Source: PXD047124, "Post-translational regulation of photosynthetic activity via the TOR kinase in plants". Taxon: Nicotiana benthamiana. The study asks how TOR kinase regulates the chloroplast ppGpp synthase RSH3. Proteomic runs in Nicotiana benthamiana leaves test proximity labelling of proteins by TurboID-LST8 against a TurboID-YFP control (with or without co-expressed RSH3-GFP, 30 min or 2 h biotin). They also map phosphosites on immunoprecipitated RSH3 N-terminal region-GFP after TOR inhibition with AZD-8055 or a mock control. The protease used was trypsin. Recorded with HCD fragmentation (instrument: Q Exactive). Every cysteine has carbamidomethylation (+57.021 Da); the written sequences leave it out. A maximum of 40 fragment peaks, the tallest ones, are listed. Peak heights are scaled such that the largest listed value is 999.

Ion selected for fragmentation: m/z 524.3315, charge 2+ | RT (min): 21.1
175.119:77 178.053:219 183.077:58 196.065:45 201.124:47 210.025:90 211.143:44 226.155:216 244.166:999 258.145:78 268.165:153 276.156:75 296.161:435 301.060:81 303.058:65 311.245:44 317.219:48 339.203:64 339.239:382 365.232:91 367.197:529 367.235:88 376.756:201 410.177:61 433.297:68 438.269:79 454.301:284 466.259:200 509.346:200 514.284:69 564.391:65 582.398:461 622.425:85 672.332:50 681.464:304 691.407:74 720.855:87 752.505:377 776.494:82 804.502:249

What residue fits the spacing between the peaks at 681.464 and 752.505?
The difference is 71.041, which corresponds to alanine (A), residue mass 71.037.

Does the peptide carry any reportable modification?
Yes; cyclisation to pyroglutamate on the N-terminus.

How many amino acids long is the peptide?
The peptide has 10 residues.

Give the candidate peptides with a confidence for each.
[Gln->pyro-Glu]-QAIAVKPIPK
How sure: confident
Also possible: none found

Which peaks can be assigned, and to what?
b2+ (183.077), int(PI) (211.143), y2-H2O+ (226.155), y2+ (244.166), a3+ (268.165), b3+ (296.161), a4+ (339.203), y3-H2O+ (339.239), b4+ (367.197), y7++ (376.756), y8++ (433.297), a5+ (438.269), y4+ (454.301), b5+ (466.259), y5+ (582.398), y6+ (681.464), b7+ (691.407), y7+ (752.505), b8+ (804.502)

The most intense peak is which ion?
That's y2+ at m/z 244.166, in other words the last 2 residues (PK), charge 1+.

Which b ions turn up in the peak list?
b2, b3, b4, b5, b7 and b8.

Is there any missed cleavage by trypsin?
None were missed.

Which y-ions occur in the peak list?
y2, y4, y5, y6, y7 and y8.